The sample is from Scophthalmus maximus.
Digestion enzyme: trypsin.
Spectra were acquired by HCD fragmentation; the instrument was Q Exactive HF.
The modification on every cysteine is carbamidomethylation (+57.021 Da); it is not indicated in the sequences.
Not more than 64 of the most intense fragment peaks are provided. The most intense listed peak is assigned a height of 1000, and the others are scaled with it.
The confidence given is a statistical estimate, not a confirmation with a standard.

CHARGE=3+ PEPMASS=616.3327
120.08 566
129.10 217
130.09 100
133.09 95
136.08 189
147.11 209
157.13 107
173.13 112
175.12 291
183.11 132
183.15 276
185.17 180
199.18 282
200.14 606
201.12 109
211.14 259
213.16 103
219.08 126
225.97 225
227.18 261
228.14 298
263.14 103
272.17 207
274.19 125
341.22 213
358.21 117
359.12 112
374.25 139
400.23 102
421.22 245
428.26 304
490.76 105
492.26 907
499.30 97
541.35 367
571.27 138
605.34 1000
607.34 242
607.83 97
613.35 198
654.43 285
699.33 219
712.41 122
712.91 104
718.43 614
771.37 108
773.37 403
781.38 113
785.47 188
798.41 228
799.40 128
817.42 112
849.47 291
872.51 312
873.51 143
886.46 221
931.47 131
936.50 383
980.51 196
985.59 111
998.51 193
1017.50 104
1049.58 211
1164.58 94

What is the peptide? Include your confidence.
NLIDQDVLSMLLAM(ox)VR (prob. 0.99)

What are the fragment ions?
m/z 175.12: y1
m/z 274.19: y2
m/z 421.22: y3
m/z 492.26: y4
m/z 605.34: y5
m/z 718.43: y6
m/z 849.47: y7
m/z 936.50: y8
m/z 1049.58: y9
m/z 228.14: b2
m/z 341.22: b3
m/z 699.33: b6
m/z 798.41: b7
m/z 998.51: b9
m/z 428.26: y4-CH4SO
m/z 541.35: y5-CH4SO
m/z 654.43: y6-CH4SO
m/z 785.47: y7-CH4SO
m/z 985.59: y9-CH4SO
m/z 781.38: b7-NH3
m/z 980.51: b9-H2O
m/z 200.14: a2
m/z 173.13: LS-CO internal
m/z 183.11: LS-H2O internal
m/z 185.17: VL-CO internal
m/z 199.18: LI-CO internal
m/z 201.12: LS internal
m/z 213.16: VL internal
m/z 219.08: SM internal
m/z 227.18: LI internal
m/z 359.12: DQD internal